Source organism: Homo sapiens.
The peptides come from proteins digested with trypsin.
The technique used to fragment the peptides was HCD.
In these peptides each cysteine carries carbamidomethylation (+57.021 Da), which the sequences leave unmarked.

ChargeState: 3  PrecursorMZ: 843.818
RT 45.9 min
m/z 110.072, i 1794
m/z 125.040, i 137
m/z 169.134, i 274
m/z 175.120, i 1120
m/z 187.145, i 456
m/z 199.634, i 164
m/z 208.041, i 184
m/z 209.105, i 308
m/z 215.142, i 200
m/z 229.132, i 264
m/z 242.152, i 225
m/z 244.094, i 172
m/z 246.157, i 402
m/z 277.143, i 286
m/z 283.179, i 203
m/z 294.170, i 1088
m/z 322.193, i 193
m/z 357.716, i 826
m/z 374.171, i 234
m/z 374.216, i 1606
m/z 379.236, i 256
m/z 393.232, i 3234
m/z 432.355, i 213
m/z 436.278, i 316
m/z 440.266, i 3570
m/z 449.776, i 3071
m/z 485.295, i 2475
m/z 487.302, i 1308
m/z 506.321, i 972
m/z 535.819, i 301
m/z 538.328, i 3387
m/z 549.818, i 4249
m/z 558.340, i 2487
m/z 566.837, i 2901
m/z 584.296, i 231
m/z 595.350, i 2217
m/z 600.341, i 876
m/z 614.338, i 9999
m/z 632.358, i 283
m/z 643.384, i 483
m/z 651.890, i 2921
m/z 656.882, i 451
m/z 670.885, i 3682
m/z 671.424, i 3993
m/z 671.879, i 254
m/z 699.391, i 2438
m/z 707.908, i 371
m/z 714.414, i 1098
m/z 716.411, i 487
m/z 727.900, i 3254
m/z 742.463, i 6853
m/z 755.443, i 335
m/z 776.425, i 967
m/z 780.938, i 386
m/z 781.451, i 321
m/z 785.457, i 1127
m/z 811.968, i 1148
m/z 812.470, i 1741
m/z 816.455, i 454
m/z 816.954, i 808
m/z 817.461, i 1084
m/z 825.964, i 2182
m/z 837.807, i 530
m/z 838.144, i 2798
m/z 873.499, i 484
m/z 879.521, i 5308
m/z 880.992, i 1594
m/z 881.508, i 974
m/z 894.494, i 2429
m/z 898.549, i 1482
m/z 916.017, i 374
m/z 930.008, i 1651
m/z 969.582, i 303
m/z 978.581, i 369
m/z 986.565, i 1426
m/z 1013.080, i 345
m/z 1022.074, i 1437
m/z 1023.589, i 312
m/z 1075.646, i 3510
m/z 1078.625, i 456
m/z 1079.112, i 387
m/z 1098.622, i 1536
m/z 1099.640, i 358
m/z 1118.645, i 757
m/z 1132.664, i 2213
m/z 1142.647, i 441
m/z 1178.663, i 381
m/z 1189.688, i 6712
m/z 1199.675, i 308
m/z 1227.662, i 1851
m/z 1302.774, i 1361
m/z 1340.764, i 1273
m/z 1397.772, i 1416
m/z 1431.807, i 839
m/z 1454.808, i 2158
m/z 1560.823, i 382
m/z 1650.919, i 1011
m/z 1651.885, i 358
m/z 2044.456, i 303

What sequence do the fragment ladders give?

Precursor m/z 843.818, charge 3+, neutral mass 2528.432 Da.

The y ladder begins at 19.018 (water plus a proton) and is read from the C-terminus:
y1 175.120: +156.102 = R
y2 246.157: +71.037 = A
y3 374.216: +128.059 = Q
y4 487.302: +113.086 = L/I
y5 558.340: +71.038 = A
y6 671.424: +113.084 = L/I
y7 742.463: +71.039 = A
y8 879.521: +137.058 = H
y9 978.581: +99.060 = V
y10 1075.646: +97.065 = P
y11 1132.664: +57.018 = G
y12 1189.688: +57.024 = G
y13 1302.774: +113.086 = L/I
y14 1431.807: +129.033 = E
MH+ minus the last y ion: 1097.63 = an unassigned stretch

b series | from N-terminus | start H+ (1.007):
b2 294.170: +293.163 = possibly H + R
b4 506.321: +212.151 = possibly L/I + V
b5 643.384: +137.063 = H
b6 714.414: +71.030 = A
b7 785.457: +71.043 = A
b8 898.549: +113.092 = L/I
b9 969.582: +71.033 = A
b10 1098.622: +129.040 = E
b11 1227.662: +129.040 = E
b12 1340.764: +113.102 = L/I
b13 1397.772: +57.008 = G
b14 1454.808: +57.036 = G
b16 1650.919: +196.111 = possibly P + V

These singly charged ions give only part of the sequence: [gap 293.163][gap 212.151]HAALAEELGGPVHALALQAR. Mass does not tell L from I, so L stands for either.

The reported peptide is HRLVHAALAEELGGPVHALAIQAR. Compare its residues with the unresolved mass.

293.163 = HR (calculated 293.160)
212.151 = LV (calculated 212.152)
Its calculated mass is 2528.409 Da, and the precursor gives 2528.432.

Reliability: confident, 99%
Marked peaks:
- H immonium, 110.072
- y1, 175.120
- int(HA), 209.105
- y2-17, 229.132
- int(IQ), 242.152
- y2, 246.157
- b2-17, 277.143
- b2, 294.170
- b5^2, 322.193
- b6^2, 357.716
- y3, 374.216
- b7^2, 393.232
- y8^2, 440.266
- b8^2, 449.776
- b9^2, 485.295
- y4, 487.302
- b4, 506.321
- y10^2, 538.328
- b10^2, 549.818
- y5, 558.340
- y11^2, 566.837
- y12^2, 595.350
- b11^2, 614.338
- b5, 643.384
- y13^2, 651.890
- b12^2, 670.885
- y6, 671.424
- b13^2, 699.391
- y14-17^2, 707.908
- b6, 714.414
- y14^2, 716.411
- b14^2, 727.900
- y7, 742.463
- b15^2, 776.425
- y15^2, 780.938
- b7, 785.457
- y16^2, 816.455
- b16-18^2, 816.954
- b16-17^2, 817.461
- b16^2, 825.964
- prec-18^3, 837.807
- prec-17^3, 838.144
- y8, 879.521
- b8-17, 881.508
- b17^2, 894.494
- b8, 898.549
- b18^2, 930.008
- b9, 969.582
- y9, 978.581
- b19^2, 986.565
- b20-18^2, 1013.080
- b20^2, 1022.074
- y10, 1075.646
- b21^2, 1078.625
- b10, 1098.622
- y22^2, 1118.645
- y11, 1132.664
- b22^2, 1142.647
- y12, 1189.688
- a11, 1199.675
- b11, 1227.662
- y13, 1302.774
- b12, 1340.764
- b13, 1397.772
- y14, 1431.807
- b14, 1454.808
- b16, 1650.919